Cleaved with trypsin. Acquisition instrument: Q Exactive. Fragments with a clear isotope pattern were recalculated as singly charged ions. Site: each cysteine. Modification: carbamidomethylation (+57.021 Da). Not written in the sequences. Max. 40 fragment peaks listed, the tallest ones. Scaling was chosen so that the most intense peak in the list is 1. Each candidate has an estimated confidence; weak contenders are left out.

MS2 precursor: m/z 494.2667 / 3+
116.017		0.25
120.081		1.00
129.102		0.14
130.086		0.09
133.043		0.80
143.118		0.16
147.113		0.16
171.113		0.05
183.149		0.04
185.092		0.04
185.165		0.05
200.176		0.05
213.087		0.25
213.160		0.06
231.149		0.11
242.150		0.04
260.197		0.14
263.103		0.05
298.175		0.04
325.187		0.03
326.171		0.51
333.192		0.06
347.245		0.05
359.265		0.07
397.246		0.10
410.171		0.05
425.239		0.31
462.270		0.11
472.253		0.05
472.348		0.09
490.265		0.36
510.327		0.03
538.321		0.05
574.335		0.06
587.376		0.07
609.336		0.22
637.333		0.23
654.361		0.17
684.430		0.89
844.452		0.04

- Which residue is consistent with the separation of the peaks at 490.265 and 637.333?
  Observed difference: 147.068. Matching residue: phenylalanine (F). Residue mass: 147.068.

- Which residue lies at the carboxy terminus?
  Lysine (K).

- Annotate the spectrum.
  147.113 -> y1, 260.197 -> y2, 359.265 -> y3, 472.348 -> y4, 587.376 -> y5, 684.430 -> y6, 844.452 -> y7, 490.265 -> b4, 637.333 -> b5, 129.102 -> y1-18, 130.086 -> y1-17, 325.187 -> b3-18, 326.171 -> b3-17, 472.253 -> b4-18, 200.176 -> a2, 462.270 -> a4, 609.336 -> a5, 185.092 -> internal PD-28, 185.165 -> internal IV-28, 213.087 -> internal PD, 213.160 -> internal IV, 263.103 -> internal DF, 410.171 -> internal DFF, 425.239 -> internal PDIV, 538.321 -> internal PDIVI, 120.081 -> imm. F, 133.043 -> imm. C(cam)

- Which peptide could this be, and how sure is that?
  KVDFFCPDIVIK
Estimated confidence: confident

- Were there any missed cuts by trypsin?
  The count is 1, after K1.

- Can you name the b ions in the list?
  b4 and b5.

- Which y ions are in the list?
  y1, y2, y3, y4, y5, y6 and y7.

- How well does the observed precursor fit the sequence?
  Computed m/z 494.2671, giving -0.9 ppm error.